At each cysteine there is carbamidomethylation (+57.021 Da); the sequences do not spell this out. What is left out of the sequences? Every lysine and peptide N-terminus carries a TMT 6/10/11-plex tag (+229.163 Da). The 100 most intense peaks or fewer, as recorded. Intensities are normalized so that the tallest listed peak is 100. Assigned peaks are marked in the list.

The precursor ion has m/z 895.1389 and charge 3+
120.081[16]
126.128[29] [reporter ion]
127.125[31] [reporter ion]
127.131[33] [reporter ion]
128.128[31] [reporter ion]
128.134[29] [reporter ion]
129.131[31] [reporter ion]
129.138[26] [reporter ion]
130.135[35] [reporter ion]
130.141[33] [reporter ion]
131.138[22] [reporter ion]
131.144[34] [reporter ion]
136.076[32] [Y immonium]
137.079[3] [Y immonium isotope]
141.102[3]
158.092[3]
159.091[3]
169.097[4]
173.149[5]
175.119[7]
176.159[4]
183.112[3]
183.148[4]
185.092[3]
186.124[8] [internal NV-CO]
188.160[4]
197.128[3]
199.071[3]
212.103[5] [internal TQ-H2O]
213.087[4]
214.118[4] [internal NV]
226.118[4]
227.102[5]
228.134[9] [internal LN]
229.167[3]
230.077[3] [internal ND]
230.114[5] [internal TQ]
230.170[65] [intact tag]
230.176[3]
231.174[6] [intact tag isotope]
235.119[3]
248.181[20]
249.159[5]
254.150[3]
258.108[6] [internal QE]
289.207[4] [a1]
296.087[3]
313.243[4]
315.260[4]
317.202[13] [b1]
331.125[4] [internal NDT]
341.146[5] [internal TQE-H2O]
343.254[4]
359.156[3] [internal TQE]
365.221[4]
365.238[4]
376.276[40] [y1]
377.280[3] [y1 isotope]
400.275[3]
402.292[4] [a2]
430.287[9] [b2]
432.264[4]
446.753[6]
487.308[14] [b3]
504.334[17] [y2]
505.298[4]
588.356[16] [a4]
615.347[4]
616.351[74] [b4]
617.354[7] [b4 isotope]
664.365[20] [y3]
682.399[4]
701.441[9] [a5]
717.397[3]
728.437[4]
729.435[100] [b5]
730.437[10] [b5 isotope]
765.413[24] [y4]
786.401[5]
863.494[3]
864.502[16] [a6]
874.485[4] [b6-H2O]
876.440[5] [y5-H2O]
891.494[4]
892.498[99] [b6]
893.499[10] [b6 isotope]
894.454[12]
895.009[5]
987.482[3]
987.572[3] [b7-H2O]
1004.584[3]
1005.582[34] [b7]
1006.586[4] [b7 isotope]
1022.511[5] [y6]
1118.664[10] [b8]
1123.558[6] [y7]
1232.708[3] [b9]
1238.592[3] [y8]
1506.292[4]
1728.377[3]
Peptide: SLGELYILNVNDTQETCQK (99%)
Formula: C110[13C]8H193N27[15N]2O39S | Theoretical neutral mass: 2682.3940 Da | Precursor error: +0.3 ppm | Intensity explained: 83% | Bonds covered: 16 of 18 | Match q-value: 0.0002 | Neutral mass: 2682.395 Da | Order not fixed by the main ion series: V10-N11, Q14-E15

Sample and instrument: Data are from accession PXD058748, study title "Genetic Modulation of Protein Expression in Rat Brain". The sample is from Rattus norvegicus. Conditions of this sample: material: whole brain. Enzymatic digestion was performed using trypsin. How were the spectra acquired? On Orbitrap Fusion, using HCD.